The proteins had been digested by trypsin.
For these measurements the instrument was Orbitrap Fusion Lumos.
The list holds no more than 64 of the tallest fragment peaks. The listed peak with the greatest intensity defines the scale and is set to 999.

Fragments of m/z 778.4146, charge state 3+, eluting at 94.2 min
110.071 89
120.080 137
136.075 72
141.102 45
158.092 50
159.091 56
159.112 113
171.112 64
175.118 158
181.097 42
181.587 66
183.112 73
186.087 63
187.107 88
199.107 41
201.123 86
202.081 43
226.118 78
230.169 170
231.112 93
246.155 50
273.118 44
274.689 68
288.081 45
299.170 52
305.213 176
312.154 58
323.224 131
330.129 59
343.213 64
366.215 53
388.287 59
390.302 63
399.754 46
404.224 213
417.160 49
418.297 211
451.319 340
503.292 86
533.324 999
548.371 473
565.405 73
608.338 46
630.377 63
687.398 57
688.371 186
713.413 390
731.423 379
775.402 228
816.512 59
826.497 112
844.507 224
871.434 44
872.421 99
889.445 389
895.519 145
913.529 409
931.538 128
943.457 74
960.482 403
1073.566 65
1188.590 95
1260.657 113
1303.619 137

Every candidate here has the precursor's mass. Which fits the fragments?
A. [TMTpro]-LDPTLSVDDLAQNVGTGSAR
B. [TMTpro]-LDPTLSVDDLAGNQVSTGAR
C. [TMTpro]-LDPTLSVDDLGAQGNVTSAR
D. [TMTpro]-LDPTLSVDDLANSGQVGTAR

D fits best. Number of matched b and y ions: 14 for A, 15 for B, 13 for C and 18 for D.

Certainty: very high
Labelled peaks:
158.092,y1-NH3
159.112,SV-CO internal
171.112,PT-CO internal
175.118,y1
181.097,PT-H2O internal
183.112,LS-H2O internal
186.087,AN internal
187.107,SV internal
199.107,PT internal
201.123,LS internal
202.081,NS internal
246.155,y2
273.118,ANS internal
299.170,LAN internal
305.213,whole tag
330.129,VDD internal
390.302,a1
404.224,y4
417.160,SVDD internal
418.297,b1
503.292,y5
533.324,b2
630.377,b3
688.371,y7
713.413,b4-H2O
731.423,b4
775.402,y8
816.512,a5
826.497,b5-H2O
844.507,b5
871.434,y9-H2O
872.421,y9-NH3
889.445,y9
913.529,b6-H2O
931.538,b6
943.457,y10-NH3
960.482,y10
1073.566,y11
1188.590,y12
1260.657,b9
1303.619,y13